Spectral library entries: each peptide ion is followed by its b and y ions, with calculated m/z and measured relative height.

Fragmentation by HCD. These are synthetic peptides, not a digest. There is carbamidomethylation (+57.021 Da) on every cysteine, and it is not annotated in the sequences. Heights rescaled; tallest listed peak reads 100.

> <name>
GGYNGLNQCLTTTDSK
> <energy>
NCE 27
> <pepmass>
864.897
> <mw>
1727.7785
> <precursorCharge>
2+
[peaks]
147.113 6.8 y1
234.145 27.7 y2
278.114 25.9 b3
349.172 25.5 y3
392.156 12.8 b4
449.178 6.3 b5
450.219 31.3 y4
527.248 5.0 y9(2+)
551.267 42.4 y5
562.262 7.2 b6
584.269 1.8 y10(2+)
652.315 58.6 y6
669.322 3.6 y12(2+)
676.305 4.3 b7
726.343 14.6 y13(2+)
765.399 25.3 y7
804.363 7.0 b8
807.875 6.1 y14(2+)
925.430 56.2 y8
1053.488 38.8 y9
1077.478 2.4 b10
1167.531 100.0 y10
1178.526 5.1 b11
1279.574 1.4 b12
1280.615 19.3 y11
1337.637 46.6 y12
1451.679 6.9 y13
1495.648 2.3 b14

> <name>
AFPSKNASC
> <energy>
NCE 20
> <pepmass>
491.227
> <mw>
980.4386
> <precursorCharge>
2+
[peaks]
179.048 6.9 y1
219.113 10.2 b2
266.081 1.6 y2
382.174 100.0 y7(2+)
455.708 1.6 y8(2+)
579.255 1.0 y5
666.288 1.3 y6
763.340 28.8 y7
803.405 2.2 b8

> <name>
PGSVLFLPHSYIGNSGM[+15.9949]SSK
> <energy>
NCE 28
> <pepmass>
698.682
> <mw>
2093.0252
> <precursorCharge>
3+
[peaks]
147.113 20.2 y1
155.081 57.4 b2
234.145 8.1 y2
242.114 56.4 b3
321.177 7.4 y3
341.182 69.5 b4
454.266 49.7 b5
474.769 33.1 b9(2+)
518.285 24.1 b10(2+)
599.816 13.7 b11(2+)
601.334 28.3 b6
690.814 100.0 y13(2+)
714.419 38.3 b7
747.356 24.3 y14(2+)
783.330 46.0 y8
820.891 45.4 y15(2+)
877.433 40.9 y16(2+)
896.414 22.0 y9
970.483 18.3 y18(2+)
998.993 14.3 y19(2+)
1059.478 12.5 y10
1146.510 16.8 y11
1380.621 10.2 y13

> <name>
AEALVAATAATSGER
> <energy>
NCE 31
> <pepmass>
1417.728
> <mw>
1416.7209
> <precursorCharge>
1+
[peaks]
175.119 100.0 y1
272.124 27.3 b3
385.208 28.2 b4
448.215 15.3 y4
484.277 15.8 b5
549.263 15.8 y5
555.314 36.3 b6
626.351 19.7 b7
727.398 22.9 b8
1217.648 90.9 y13

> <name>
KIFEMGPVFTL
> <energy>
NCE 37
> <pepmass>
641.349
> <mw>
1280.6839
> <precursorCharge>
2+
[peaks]
132.102 43.0 y1
233.150 100.0 y2
380.218 5.2 y3
389.255 6.0 b3
402.210 8.0 b7(2+)
518.297 11.0 b4
649.338 17.2 b5
706.359 66.3 b6
803.412 9.6 b7
902.480 88.6 b8
1049.549 15.3 b9

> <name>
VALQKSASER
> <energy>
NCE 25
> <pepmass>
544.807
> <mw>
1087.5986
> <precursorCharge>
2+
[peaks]
171.113 27.7 b2
175.119 39.1 y1
284.197 17.6 b3
391.194 4.4 y3
403.212 13.1 y7(2+)
412.255 22.2 b4
459.754 100.0 y8(2+)
462.231 10.9 y4
495.272 38.0 y9(2+)
540.350 7.6 b5
549.263 63.6 y5
627.382 4.8 b6
677.358 55.5 y6
698.420 5.8 b7
805.416 28.5 y7
914.494 10.2 b9
918.500 12.9 y8